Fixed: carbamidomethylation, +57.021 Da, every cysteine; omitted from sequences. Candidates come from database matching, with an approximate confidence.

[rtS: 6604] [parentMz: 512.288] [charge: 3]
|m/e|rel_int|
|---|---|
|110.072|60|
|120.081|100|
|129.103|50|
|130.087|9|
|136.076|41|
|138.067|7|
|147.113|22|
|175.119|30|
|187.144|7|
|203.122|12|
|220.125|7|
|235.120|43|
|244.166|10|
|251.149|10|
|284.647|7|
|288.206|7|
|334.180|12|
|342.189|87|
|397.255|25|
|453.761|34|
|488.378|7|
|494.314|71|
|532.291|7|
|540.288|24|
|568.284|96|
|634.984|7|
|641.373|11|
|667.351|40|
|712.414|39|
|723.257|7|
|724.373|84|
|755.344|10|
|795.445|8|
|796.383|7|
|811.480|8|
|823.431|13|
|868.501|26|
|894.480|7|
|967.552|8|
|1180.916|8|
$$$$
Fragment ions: y1 = 147.113; y3 = 397.255; y4 = 494.314; y5 = 641.373; y6 = 712.414; y7 = 811.480; y8 = 868.501; b3 = 342.189; b4(2+) = 220.125; b5 = 568.284; b5(2+) = 284.647; b6 = 667.351; b6(2+) = 334.180; b7 = 724.373; b8 = 823.431; b9 = 894.480; y1-H2O = 129.103; y1-NH3 = 130.087; y10-NH3(2+) = 540.288; a8 = 795.445; internal PH = 235.120; internal HI = 251.149; immonium H = 110.072; immonium F = 120.081
Proposed peptide: RANPQ(deam)VGVAFPHIK
Posterior probability: 0.98
PTMs: deamidation on Q5
Organism: Homo sapiens
Measured neutral mass: 1533.842 Da

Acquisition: This one is from Homo sapiens. HLA class I complexes immunoaffinity purified from cells, peptides eluted; some samples SILAC labelled or SCX fractionated; LC-MS/MS on Q Exactive. Conditions of this sample: material: cells; extract: HLA class I bound peptides (immunoprecipitation); fraction: SCX fraction 3. The experiment used HCD for fragmentation.